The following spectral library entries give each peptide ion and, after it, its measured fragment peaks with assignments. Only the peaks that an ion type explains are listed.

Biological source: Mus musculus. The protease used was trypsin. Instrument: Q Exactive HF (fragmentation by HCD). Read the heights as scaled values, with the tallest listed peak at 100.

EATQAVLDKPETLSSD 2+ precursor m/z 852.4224
173.09;51 <a2>
183.08;43 <b2-H2O>
201.09;50 <b2>
221.08;67 <y2>
283.14;82 <internal ATQ-H2O>
284.12;55 <b3-H2O>
301.15;100 <internal ATQ>
308.11;46 <y3>
310.14;41 <internal PET-H2O>
328.15;45 <internal PET>
372.19;64 <internal ATQA>
412.18;58 <b4-H2O>
483.22;100 <b5-H2O>
501.23;63 <b5>
582.29;50 <b6-H2O>
748.34;54 <y7>
876.43;43 <y8>
991.46;51 <y9>
1104.54;65 <y10>
1203.61;34 <y11>
1274.65;35 <y12>
Estimated confidence: very high

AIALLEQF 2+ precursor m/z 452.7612
120.08;100 <F immonium>
157.13;85 <a2>
166.09;50 <y1>
185.13;56 <b2>
199.18;12 <internal LL-CO>
215.14;8 <internal LE-CO>
227.18;10 <internal LL>
240.10;14 <internal EQ-H2O>
243.13;11 <internal LE>
256.17;48 <b3>
258.11;5 <internal EQ>
276.13;23 <y2-H2O>
277.12;25 <y2-NH3>
294.14;8 <y2>
298.21;17 <internal IAL>
341.25;9 <a4>
369.25;21 <b4>
371.19;5 <internal LEQ>
427.26;7 <internal ALLE>
Estimated confidence: very high

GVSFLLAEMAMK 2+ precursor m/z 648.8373
120.08;100 <F immonium>
129.10;57 <a2>
130.09;10 <y1-NH3>
147.11;16 <y1>
157.10;16 <b2>
226.12;11 <b3-H2O>
244.13;8 <b3>
278.15;9 <y2>
332.13;7 <internal AEM>
348.19;7 <internal SFL>
349.19;8 <y3>
403.16;7 <internal AEMA>
480.23;7 <y4>
680.31;15 <y6>
793.40;17 <y7>
906.48;9 <y8>
Estimated confidence: very high

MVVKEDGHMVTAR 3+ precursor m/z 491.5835
175.12;27 <y1>
195.09;6 <internal GH>
203.12;100 <a2>
228.17;12 <internal VK>
231.12;30 <b2>
246.16;8 <y2>
347.20;20 <y3>
357.69;9 <y6++>
386.20;7 <y7++>
443.71;8 <y8++>
446.27;35 <y4>
448.72;7 <b8++>
499.23;8 <y9-H2O++>
508.24;12 <y9++>
563.28;5 <y10-H2O++>
563.77;7 <b10++>
572.28;35 <y10++>
577.31;39 <y5>
621.82;18 <y11++>
771.39;18 <y7>
886.42;12 <y8>
1015.46;26 <y9>
Estimated confidence: very high

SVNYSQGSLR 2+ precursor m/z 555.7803
136.08;13 <Y immonium>
159.11;100 <a2>
173.13;6 <internal SL-CO>
175.12;14 <y1>
187.11;22 <b2>
201.12;4 <internal SL>
250.12;23 <internal NY-CO>
278.11;6 <internal NY>
288.20;4 <y2>
301.15;15 <b3>
432.25;17 <y4>
560.32;13 <y5>
647.35;42 <y6>
810.41;17 <y7>
907.43;11 <y8-NH3>
924.45;35 <y8>
Estimated confidence: very high